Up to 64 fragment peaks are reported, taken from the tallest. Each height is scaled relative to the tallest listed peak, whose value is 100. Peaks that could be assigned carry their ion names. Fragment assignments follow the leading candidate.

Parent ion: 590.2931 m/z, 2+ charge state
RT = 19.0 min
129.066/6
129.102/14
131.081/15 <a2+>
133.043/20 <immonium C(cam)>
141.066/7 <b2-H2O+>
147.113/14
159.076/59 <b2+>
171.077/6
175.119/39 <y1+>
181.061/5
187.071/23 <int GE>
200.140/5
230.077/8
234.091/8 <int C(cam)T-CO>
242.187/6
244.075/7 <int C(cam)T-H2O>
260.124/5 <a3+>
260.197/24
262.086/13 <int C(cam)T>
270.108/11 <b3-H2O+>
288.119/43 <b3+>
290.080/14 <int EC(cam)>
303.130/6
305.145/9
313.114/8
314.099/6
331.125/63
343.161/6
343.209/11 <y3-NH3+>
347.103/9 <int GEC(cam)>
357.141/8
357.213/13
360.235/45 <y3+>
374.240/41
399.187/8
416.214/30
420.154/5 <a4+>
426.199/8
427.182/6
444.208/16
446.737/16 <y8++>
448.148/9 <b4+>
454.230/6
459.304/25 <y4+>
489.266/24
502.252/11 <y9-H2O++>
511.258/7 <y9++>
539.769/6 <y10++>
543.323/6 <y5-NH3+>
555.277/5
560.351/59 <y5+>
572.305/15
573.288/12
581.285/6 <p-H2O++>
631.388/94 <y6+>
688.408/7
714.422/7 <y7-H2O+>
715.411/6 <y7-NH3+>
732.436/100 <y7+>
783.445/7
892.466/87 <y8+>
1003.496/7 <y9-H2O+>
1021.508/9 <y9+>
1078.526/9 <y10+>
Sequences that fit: {"TGEC(cam)TATVGKR": "almost certain, 99%"}
Modified residues: carbamidomethylation on C4
Theoretical neutral mass: 1178.5714 Da
Matched intensity: 67%
Protein match: Kininogen-1 (KNG1, P01042)
Measured neutral mass: 1178.572 Da
Order not shown by the fragments: G9-K10

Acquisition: The sample under study is from Homo sapiens. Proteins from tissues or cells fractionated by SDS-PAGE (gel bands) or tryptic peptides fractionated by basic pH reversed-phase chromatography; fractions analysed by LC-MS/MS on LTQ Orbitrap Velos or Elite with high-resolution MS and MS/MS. Sample details: clinical group: histologically normal; time: adult; material: gallbladder; extract: basic reversed-phase peptide fractionation; method: basic reversed-phase fractionation, LTQ Orbitrap Elite; fraction: 12. Fragmentation used: HCD.